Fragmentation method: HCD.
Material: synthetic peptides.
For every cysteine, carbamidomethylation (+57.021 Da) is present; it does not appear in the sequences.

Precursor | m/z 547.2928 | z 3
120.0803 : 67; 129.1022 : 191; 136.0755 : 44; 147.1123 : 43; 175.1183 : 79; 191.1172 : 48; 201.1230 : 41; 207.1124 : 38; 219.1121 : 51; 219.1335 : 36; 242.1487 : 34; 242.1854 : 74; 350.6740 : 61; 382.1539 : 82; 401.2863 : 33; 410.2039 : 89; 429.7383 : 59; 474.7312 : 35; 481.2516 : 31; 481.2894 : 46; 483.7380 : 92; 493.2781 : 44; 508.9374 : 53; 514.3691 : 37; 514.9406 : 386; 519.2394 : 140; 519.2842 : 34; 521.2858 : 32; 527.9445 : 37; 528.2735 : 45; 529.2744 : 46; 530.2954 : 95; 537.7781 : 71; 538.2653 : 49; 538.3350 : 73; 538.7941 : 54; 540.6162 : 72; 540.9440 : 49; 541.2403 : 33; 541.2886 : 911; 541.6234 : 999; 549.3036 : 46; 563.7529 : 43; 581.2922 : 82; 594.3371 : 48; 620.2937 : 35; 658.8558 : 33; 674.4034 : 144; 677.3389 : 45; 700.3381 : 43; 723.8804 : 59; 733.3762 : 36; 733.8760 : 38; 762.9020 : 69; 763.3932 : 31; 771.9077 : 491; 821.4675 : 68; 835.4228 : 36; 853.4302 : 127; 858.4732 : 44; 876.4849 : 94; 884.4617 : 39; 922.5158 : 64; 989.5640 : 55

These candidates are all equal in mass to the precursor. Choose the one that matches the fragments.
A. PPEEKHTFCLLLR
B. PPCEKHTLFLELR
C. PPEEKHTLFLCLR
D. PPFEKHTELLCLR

Best fit: A

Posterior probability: 0.99
Fragment matches:
  541.6234 precursor-NH3^3
  541.2886 precursor-H2O^3
  771.9077 y12^2
  514.9406 y12^3
  674.4034 y5
  530.2954 y8^2
  483.7380 b8^2
  410.2039 b7^2
  581.2922 b5
  175.1183 y1
  762.9020 y12-H2O^2
  821.4675 y6
  120.0803 imm F
  922.5158 y7
  350.6740 b6-H2O^2
  594.3371 y9^2
  700.3381 b6-H2O
  563.7529 b9^2
  733.8760 b12^2+i
  514.3691 y4
  733.3762 b12^2
  474.7312 b8-H2O^2
  620.2937 b10^2
  401.2863 y3
  658.8558 y10^2
  521.2858 y8-H2O^2
  763.3932 y12-NH3^2